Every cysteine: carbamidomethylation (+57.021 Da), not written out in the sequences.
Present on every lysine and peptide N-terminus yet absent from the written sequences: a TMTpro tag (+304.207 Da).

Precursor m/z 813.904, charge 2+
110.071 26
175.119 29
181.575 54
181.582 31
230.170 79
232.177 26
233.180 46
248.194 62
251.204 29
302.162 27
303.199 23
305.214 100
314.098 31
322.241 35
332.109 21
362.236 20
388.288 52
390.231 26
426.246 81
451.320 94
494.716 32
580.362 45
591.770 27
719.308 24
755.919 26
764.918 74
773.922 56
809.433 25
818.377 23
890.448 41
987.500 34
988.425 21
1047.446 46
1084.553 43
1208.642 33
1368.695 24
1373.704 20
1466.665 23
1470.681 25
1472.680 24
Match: GY(ph)NVNDEK
Est. probability: 99%
Theoretical neutral mass: 1625.7947 Da; Intensity explained: 29%; Cleavages seen: 5 of 7; Taxon: Mus musculus; Measured neutral mass: 1625.793 Da; Order taken from the database: Y2-N3, N5-D6
Labelled peaks:
110.071 26 ?
175.119 29 ?
181.575 54 ?
181.582 31 ?
230.170 79 ?
232.177 26 ?
233.180 46 ?
248.194 62 ?
251.204 29 ?
302.162 27 ?
303.199 23 ?
305.214 100 cleaved tag
314.098 31 ?
322.241 35 ?
332.109 21 ?
362.236 20 b1
388.288 52 ?
390.231 26 ?
426.246 81 ?
451.320 94 y1
494.716 32 ?
580.362 45 y2
591.770 27 ?
719.308 24 b3
755.919 26 ?
764.918 74 p-H3PO4++
773.922 56 ?
809.433 25 y4
818.377 23 b4
890.448 41 ?
987.500 34 ?
988.425 21 ?
1047.446 46 b6
1084.553 43 ?
1208.642 33 ?
1368.695 24 ?
1373.704 20 ?
1466.665 23 ?
1470.681 25 ?
1472.680 24 ?

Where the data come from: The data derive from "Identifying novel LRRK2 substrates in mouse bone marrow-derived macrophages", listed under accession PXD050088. Sampled organism(s): Mus musculus. Experimental condition: material: bone marrow-derived macrophages. The protease here was trypsin. Fragmentation by HCD; spectra measured on Orbitrap Eclipse.